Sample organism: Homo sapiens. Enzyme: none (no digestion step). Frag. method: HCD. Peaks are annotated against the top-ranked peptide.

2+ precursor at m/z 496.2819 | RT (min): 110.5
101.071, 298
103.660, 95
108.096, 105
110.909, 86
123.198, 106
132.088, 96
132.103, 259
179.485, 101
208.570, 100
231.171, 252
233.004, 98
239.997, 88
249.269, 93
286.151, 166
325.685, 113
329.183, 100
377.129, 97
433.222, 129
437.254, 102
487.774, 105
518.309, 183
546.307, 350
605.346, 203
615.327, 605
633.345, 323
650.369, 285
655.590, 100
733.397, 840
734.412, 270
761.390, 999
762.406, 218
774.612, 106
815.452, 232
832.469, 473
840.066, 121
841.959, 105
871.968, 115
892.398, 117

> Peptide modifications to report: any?
The answer is no.

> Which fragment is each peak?
y1 132.103, y2 231.171, b2 286.151, b3 433.222, b4 546.307, b5 633.345, b6 761.390, b5-H2O 615.327, a4 518.309, a5 605.346, parent-NH3²⁺ 487.774, internal LSQ 329.183, imm(Q) 101.071

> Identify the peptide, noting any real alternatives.
ERFLSQVL, 98%

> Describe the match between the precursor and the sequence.
The calculated m/z comes out at 496.2822, for an error of -0.6 ppm.